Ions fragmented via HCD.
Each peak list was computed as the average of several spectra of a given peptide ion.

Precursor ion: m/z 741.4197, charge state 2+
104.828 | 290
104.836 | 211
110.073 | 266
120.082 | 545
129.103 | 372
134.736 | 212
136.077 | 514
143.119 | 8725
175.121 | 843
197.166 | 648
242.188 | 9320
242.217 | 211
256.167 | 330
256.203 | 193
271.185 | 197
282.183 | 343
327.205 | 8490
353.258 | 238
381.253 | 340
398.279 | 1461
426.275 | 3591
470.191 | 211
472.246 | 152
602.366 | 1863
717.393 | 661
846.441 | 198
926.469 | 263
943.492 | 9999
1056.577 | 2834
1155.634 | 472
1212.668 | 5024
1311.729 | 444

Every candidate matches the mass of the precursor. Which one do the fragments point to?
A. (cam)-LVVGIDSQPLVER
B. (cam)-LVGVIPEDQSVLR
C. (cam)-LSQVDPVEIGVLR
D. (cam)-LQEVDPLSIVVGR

Answer: B
Number of matched b and y ions: 7 for A, 11 for B, 2 for C and 2 for D.

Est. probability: 99%
Assigned peaks: y1 +R 175.121 | y5 602.366 | y6 +D 717.393 | y7 +E 846.441 | y8 +P 943.492 | y8²⁺ 472.246 | y9 +I 1056.577 | y11 +GV 1212.668 | y12 +V 1311.729 | b3 +(cam)-LVG 327.205 | b4 +V 426.275 | y8-NH3 926.469 | a1 143.119 | a2 242.188 | a4 398.279 | int(VGV) 256.167 | int(PEDQ) 470.191